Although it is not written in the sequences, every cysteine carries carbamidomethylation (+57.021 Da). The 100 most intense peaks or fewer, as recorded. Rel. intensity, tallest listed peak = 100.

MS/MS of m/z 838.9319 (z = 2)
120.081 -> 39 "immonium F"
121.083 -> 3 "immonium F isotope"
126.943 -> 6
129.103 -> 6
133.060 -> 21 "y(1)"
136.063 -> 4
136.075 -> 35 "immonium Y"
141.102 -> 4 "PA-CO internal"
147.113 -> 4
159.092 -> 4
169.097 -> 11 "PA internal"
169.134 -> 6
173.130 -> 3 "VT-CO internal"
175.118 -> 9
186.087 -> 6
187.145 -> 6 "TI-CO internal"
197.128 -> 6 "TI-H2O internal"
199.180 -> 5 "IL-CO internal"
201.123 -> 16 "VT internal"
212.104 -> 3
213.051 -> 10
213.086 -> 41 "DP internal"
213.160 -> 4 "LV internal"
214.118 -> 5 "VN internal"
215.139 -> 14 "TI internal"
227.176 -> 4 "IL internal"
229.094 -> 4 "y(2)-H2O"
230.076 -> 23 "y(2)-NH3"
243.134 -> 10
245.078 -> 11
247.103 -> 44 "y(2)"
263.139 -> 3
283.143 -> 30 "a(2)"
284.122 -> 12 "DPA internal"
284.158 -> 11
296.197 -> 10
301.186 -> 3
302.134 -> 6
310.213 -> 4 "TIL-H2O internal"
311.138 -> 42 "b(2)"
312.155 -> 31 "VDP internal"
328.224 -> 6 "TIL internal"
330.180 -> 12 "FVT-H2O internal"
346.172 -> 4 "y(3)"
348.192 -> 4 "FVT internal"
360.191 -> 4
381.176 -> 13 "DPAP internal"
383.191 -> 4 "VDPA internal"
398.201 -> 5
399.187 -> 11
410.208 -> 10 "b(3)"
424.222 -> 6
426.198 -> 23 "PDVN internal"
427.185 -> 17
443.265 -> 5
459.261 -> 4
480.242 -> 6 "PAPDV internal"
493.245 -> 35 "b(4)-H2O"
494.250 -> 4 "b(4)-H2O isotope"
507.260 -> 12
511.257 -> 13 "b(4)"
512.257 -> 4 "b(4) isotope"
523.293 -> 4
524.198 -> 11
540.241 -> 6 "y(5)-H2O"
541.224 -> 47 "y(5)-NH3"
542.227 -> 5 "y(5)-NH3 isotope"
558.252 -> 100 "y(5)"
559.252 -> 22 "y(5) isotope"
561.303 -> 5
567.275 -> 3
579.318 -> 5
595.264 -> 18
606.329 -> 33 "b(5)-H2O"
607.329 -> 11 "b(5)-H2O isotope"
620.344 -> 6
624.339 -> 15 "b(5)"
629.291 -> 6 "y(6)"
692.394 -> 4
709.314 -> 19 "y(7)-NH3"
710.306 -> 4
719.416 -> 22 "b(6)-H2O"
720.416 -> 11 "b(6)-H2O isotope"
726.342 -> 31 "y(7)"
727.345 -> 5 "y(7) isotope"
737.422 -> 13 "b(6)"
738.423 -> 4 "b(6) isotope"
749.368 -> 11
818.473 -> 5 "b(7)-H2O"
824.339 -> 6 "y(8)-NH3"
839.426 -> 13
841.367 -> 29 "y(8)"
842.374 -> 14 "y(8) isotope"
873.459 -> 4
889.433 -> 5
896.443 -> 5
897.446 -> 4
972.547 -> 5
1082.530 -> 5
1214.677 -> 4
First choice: YFVTILVDPAPDVNN (99%)
Modified residues: none; Molecular formula: C78H117N17O24; Calculated mass: 1675.8457 Da; Bonds covered: 12 of 14; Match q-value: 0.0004; Precursor neutral mass: 1675.849 Da; Peptide ends: one end was not made by the enzyme; Order not shown by the fragments: Y1-F2, P11-D12

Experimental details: The peptides come from proteins digested with trypsin. How were the ions fragmented? By HCD.